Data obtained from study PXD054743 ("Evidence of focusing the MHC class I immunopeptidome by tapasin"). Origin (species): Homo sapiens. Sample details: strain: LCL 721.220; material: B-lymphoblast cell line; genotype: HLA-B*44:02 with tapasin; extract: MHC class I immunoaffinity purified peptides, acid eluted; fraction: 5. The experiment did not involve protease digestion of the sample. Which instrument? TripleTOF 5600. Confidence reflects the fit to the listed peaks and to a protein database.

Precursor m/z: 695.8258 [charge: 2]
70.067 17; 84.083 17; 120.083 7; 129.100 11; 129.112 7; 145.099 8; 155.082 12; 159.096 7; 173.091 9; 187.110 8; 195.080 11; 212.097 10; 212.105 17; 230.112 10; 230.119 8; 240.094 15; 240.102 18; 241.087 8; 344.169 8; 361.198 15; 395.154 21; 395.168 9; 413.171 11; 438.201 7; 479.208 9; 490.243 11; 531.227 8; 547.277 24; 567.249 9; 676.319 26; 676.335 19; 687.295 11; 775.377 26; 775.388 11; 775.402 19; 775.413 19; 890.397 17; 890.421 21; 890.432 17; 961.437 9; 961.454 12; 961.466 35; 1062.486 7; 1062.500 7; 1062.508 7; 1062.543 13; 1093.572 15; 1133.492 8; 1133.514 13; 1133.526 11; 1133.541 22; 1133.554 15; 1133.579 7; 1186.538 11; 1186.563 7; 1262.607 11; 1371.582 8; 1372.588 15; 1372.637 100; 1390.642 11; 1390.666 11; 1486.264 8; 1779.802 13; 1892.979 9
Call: QEATADVEWRW
Confidence: 0.99
Lower-ranked matches: n/a
Mods: none | Molecular formula: C62H87N17O20 | Monoisotopic mass: 1389.6313 Da | Bonds covered: 9 of 10 | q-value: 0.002 | Protein: U3 small nucleolar ribonucleoprotein protein IMP4 (IMP4, Q96G21) | Location: 265-275 | Organism: Homo sapiens
Fragment annotation:
  129.112 imm R
  230.112 a2
  344.169 y2-NH3
  361.198 y2
  413.171 b4-NH3
  547.277 y3
  676.319 y4
  775.388 y5
  890.421 y6
  961.454 y7
  1062.500 y8
  1133.541 y9
  1186.538 b10
  1390.642 prec